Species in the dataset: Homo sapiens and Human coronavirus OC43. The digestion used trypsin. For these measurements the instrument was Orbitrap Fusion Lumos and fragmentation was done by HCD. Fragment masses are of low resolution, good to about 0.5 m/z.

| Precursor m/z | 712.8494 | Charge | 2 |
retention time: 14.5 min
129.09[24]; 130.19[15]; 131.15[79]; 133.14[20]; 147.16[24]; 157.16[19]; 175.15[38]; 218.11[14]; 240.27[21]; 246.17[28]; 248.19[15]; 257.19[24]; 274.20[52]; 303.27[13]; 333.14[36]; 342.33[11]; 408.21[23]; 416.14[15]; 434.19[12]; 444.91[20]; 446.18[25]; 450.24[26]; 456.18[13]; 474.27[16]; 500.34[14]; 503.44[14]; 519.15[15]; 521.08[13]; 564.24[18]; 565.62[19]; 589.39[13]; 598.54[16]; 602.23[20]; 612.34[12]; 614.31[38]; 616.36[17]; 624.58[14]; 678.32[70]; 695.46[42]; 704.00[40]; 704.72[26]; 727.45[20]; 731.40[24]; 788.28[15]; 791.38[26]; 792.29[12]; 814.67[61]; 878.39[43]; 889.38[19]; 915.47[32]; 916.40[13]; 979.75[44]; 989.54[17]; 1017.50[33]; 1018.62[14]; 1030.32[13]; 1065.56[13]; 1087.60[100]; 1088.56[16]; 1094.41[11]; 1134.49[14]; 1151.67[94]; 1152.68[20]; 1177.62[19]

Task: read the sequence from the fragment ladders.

The precursor ion (m/z 712.8494, charge 2+) has a neutral mass of 1423.684 Da.

We read the y series from the C-terminus, starting from water plus a proton (19.018):
y1 147.16: +128.14 = K/Q
y2 248.19: +101.03 = T
y3 408.21: +160.02 = C(+57.02)
Delta mass, final y ion to intact peptide (MH+): 1016.48 = a gap of unknown composition

b ladder from the N-terminus, baseline proton = 1.007:
b(n) 474.27: +473.26 = a gap of unknown composition
b(n) 602.23: +127.96 = K/Q
b(n) 731.40: +129.17 = E
b(n) 788.28: +56.88 = G
b(n) 889.38: +101.10 = T
b(n) 1017.50: +128.12 = K/Q
b(n) 1177.62: +160.12 = C(+57.02)
Gap from the last b ion to MH+ - H2O: 229.06 = a mass that would fit D + N, or K/Q + T

These steps get as far as <gap 473.26>(K/Q)EGT(K/Q)C[Carbamidomethyl]T(K/Q), leaving the gaps open.

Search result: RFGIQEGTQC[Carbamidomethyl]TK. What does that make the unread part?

RFGI accounts for the 473.26 gap (calc. 473.275).
Peptide mass: 1423.688 Da (calculated).

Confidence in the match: near certain
Annotated peaks:
  704.00 parent-H2O++
  333.14 a(3)+
  1017.50 b(9)+
  446.18 a(4)+
  147.16 y(1)+
  129.09 a(1)+ or y(1)-H2O+
  731.40 b(6)+
  408.21 y(3)+
  602.23 b(5)+
  1177.62 b(10)+
  889.38 b(8)+
  474.27 b(4)+
  519.15 y(4)-NH3+
  248.19 y(2)+
  788.28 b(7)+
  1018.62 b(9)+ isotope
  456.18 b(4)-H2O+